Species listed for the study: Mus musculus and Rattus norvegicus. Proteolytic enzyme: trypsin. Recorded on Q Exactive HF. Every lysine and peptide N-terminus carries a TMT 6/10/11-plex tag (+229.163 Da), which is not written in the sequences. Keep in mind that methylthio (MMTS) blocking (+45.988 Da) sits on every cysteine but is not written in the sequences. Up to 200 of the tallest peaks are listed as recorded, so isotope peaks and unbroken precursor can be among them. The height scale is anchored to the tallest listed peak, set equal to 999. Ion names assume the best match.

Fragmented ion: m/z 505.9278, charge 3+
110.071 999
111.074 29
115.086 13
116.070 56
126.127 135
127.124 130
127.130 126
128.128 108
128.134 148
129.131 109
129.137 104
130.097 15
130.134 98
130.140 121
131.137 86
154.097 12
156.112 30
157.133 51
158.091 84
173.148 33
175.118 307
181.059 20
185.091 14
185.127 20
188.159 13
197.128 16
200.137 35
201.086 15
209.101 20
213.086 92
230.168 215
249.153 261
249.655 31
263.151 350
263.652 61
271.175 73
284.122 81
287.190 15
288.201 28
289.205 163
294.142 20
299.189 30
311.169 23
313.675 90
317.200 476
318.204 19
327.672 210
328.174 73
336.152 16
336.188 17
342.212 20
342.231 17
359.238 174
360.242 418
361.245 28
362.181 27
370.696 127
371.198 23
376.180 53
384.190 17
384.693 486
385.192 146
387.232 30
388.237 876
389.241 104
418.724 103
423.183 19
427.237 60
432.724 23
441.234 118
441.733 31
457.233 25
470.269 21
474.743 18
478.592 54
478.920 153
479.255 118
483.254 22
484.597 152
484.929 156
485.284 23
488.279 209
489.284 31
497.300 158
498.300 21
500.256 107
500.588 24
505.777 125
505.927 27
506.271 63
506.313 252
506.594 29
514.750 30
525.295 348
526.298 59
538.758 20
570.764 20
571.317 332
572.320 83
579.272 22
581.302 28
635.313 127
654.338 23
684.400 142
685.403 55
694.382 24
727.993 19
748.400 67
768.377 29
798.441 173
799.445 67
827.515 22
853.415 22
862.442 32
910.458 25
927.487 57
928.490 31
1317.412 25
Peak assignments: y1 = 175.118; y2 = 288.201; y3 = 359.238; y4 = 488.279; y5 = 635.313; y6 = 748.400; y7 = 862.442; b1 = 317.200; b2 = 388.237; b3 = 525.295; b3(2+) = 263.151; b4 = 654.338; b4(2+) = 327.672; b5 = 768.377; b5(2+) = 384.693; b6(2+) = 441.234; b7(2+) = 514.750; b8(2+) = 579.272; y1-NH3 = 158.091; y2-NH3 = 271.175; y3-NH3 = 342.212; y4-H2O = 470.269; y5-CH4SO = 571.317; y6-CH4SO = 684.400; y7-CH4SO = 798.441; y8-CH4SO = 927.487; b5-NH3(2+) = 376.180; b6-NH3(2+) = 432.724; b8-NH3(2+) = 570.764; a1 = 289.205; a2 = 360.242; a3 = 497.300; p-CH4SO(3+) = 484.597; p-NH3(3+) = 500.256; p(3+) = 505.927; AI-CO internal = 157.133; AI internal = 185.127; EA internal = 201.086; AH internal = 209.101; Imm-H = 110.071; whole tag = 230.168; reporter ion = 126.127; reporter ion = 127.124; reporter ion = 127.130; reporter ion = 128.128; reporter ion = 128.134; reporter ion = 129.131; reporter ion = 129.137; reporter ion = 130.134; reporter ion = 130.140; reporter ion = 131.137; Imm-H M+1 = 111.074; b3(2+) M+1 = 263.652; b1 M+1 = 318.204; b4(2+) M+1 = 328.174; a2 M+1 = 361.245; b5(2+) M+1 = 385.192; b2 M+1 = 389.241; b6(2+) M+1 = 441.733; p-CH4SO(3+) M+1 = 484.929; y4 M+1 = 489.284; a3 M+1 = 498.300; p-NH3(3+) M+1 = 500.588; b3 M+1 = 526.298; y5-CH4SO M+1 = 572.320; y6-CH4SO M+1 = 685.403; y7-CH4SO M+1 = 799.445; y8-CH4SO M+1 = 928.490
Putative peptide: SAHENLM(+15.99)EAIR
Reliability: 99%
Chemical formula: C60[13C]4H107N18[15N]O21S
Theoretical neutral mass: 1514.7714 Da
Mass error: -6.5 ppm
Share of listed intensity explained: 80%
Bonds covered: 10 of 10
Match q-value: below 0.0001
Protein: Leiomodin-2 (Lmod2, A1A5Q0)
Organism: Rattus norvegicus
Residues the ladder does not order: none